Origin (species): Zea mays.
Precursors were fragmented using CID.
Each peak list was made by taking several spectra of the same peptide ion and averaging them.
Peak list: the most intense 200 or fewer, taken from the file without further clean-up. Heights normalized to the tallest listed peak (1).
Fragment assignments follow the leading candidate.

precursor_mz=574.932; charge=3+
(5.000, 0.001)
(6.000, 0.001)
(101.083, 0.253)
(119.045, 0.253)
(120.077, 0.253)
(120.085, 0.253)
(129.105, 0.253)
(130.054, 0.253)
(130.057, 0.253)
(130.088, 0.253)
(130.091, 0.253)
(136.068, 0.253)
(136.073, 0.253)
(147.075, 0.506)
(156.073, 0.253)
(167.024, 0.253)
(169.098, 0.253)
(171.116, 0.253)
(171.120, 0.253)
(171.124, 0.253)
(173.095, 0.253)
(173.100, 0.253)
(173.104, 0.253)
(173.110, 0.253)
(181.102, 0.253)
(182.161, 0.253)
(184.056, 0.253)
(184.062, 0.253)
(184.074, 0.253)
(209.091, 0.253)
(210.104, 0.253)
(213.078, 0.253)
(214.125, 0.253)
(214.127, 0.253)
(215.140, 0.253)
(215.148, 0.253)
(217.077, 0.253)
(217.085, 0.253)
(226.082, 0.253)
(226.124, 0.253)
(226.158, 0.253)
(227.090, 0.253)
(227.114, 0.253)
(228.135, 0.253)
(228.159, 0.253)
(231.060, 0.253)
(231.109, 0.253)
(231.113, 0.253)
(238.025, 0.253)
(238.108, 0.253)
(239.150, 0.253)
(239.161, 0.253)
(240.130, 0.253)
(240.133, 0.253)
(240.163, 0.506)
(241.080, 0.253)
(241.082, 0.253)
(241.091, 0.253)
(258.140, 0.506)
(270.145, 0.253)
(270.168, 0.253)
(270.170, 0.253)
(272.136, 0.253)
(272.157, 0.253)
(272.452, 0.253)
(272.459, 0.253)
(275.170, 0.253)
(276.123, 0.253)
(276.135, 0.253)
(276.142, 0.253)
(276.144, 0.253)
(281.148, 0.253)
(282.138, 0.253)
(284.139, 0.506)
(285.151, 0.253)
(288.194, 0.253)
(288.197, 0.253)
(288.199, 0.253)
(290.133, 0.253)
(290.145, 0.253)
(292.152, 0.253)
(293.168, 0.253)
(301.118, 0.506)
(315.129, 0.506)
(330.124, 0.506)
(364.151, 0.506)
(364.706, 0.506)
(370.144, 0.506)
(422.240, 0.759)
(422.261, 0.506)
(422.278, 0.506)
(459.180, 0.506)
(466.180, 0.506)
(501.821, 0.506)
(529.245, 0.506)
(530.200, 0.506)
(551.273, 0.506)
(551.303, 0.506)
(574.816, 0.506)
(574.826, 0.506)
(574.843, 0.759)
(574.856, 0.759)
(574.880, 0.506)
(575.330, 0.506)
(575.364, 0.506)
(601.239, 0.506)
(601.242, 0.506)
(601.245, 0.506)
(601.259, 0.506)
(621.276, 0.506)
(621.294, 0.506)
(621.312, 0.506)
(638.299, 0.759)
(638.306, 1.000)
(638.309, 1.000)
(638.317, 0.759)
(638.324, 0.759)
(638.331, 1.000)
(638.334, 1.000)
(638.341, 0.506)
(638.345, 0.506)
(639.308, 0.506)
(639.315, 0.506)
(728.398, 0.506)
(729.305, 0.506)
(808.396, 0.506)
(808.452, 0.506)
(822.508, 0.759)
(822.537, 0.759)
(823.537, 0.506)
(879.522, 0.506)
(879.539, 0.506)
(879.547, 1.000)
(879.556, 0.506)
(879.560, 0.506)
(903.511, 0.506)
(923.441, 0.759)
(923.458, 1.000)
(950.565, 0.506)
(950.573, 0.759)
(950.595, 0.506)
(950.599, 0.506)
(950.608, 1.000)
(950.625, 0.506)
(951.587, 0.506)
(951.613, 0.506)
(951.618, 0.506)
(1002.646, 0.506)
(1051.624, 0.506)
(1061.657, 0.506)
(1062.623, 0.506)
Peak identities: 275.17 [y2], 422.24 [y3], 551.27 [y4], 276.14 [y4++], 638.32 [y5], 808.40 [y7], 923.44 [y8], 330.12 [b3], 459.18 [b4], 530.20 [b5], 601.25 [b6], 729.31 [b8], 129.11 [y1-H2O], 130.09 [y1-NH3], 258.14 [y2-NH3], 621.29 [y5-NH3], 173.10 [a2]
Candidate: AEEEAAAGADGLSEFQK
Conf.: almost certain, 99%
Modifications: none | Formula: C72H111N19O30 | Theoretical neutral mass: 1721.7744 Da | Backbone bonds with an ion: 11 of 16